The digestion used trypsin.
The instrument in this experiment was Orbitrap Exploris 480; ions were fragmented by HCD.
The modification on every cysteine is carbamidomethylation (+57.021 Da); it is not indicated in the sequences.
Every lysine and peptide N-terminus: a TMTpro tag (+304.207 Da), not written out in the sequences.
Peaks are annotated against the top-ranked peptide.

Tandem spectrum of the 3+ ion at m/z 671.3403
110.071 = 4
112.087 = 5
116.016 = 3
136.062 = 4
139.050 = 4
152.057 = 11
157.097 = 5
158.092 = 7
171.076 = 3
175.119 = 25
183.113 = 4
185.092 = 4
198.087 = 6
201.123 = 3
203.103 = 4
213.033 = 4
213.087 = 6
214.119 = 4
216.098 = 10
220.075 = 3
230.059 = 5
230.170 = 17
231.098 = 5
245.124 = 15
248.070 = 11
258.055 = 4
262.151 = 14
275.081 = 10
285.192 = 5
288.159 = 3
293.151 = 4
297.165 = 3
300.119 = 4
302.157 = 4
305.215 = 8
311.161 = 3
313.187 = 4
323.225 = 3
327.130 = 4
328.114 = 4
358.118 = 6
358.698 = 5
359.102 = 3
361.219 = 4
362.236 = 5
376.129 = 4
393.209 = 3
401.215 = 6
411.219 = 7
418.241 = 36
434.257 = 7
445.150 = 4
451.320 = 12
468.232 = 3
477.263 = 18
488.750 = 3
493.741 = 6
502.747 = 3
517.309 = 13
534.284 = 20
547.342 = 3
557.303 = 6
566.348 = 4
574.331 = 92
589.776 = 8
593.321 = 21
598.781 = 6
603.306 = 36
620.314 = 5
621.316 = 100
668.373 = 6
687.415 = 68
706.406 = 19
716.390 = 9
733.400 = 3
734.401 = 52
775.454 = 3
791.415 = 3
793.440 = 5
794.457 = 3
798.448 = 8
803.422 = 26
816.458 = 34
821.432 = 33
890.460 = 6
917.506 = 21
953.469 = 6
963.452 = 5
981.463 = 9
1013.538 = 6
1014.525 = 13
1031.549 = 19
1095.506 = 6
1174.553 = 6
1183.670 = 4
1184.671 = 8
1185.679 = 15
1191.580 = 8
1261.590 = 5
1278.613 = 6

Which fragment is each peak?
m/z 175.119: y1
m/z 262.151: y2
m/z 361.219: y3
m/z 418.241: y4
m/z 517.309: y5
m/z 574.331: y6
m/z 687.415: y7
m/z 816.458: y8
m/z 917.506: y9
m/z 1031.549: y10
m/z 1191.580: y11
m/z 1278.613: y12
m/z 362.236: b1
m/z 477.263: b2
m/z 534.284: b3
m/z 621.316: b4
m/z 734.401: b5
m/z 821.432: b6
m/z 981.463: b7
m/z 1095.506: b8
m/z 158.092: y1-NH3
m/z 245.124: y2-NH3
m/z 401.215: y4-NH3
m/z 557.303: y6-NH3
m/z 798.448: y8-H2O
m/z 1013.538: y10-H2O
m/z 1014.525: y10-NH3
m/z 1174.553: y11-NH3
m/z 1261.590: y12-NH3
m/z 603.306: b4-H2O
m/z 716.390: b5-H2O
m/z 803.422: b6-H2O
m/z 963.452: b7-H2O
m/z 593.321: a4
m/z 706.406: a5
m/z 793.440: a6
m/z 953.469: a7
m/z 157.097: int GV
m/z 183.113: int SL-H2O
m/z 198.087: int NT-H2O
m/z 201.123: int SL
m/z 203.103: int TE-CO
m/z 213.087: int TE-H2O
m/z 214.119: int GVG
m/z 216.098: int NT
m/z 220.075: int SC-CO
m/z 230.059: int SC-H2O
m/z 231.098: int TE
m/z 248.070: int SC
m/z 275.081: int CN
m/z 313.187: int GVGV
m/z 358.118: int CNT-H2O
m/z 376.129: int CNT
m/z 112.087: imm. R-NH3
m/z 305.215: tag ion

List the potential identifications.
GDGSLSCNTEIGVGVSR
How sure: 0.99

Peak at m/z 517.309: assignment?
m/z 517.309 is y5: the last 5 residues (VGVSR), charge 1+.

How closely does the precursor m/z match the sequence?
The expected m/z is 671.3394, making the error +1.3 ppm.

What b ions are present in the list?
b1, b2, b3, b4, b5, b6, b7 and b8.

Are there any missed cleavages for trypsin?
No missed cleavages.